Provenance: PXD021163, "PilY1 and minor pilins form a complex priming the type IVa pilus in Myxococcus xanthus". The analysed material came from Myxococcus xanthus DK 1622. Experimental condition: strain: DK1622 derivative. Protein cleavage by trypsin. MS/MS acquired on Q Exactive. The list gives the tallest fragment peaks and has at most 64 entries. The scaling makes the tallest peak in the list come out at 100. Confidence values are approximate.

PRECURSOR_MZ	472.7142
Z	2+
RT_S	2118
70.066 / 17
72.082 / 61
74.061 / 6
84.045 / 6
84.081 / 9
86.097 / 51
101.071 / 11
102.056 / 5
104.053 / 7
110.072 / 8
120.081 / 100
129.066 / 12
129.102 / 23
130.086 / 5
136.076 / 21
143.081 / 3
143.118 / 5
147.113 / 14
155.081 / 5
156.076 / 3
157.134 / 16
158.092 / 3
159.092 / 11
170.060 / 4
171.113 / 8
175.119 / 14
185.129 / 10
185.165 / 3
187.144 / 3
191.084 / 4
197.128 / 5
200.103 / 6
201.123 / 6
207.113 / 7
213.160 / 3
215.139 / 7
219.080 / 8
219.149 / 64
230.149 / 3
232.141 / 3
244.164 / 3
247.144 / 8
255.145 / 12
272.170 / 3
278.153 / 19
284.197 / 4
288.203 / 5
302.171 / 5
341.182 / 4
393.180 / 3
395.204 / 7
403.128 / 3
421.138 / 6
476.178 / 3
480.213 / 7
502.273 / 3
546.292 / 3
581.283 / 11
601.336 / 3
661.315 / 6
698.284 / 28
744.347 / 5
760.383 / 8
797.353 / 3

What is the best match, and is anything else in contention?
FVSMSDMK - 99%

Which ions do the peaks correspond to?
imm. V = 72.082; imm. K-NH3 = 84.081; imm. M = 104.053; imm. F = 120.081; y1-H2O = 129.102; y1-NH3 = 130.086; y1 = 147.113; internal SM-CO = 191.084; internal SM = 219.080; a2 = 219.149; b2 = 247.144; y2 = 278.153; y3 = 393.180; internal SMSD = 421.138; y4 = 480.213; y6 = 698.284; y7 = 797.353
Likely also present: GAAYWYGR, charge 2, m/z 472.22; its peaks: b2 = 129.066; y1 = 175.119; b3 = 200.103; y2 = 232.141; y3 = 395.204; y4 = 581.283; y5 = 744.347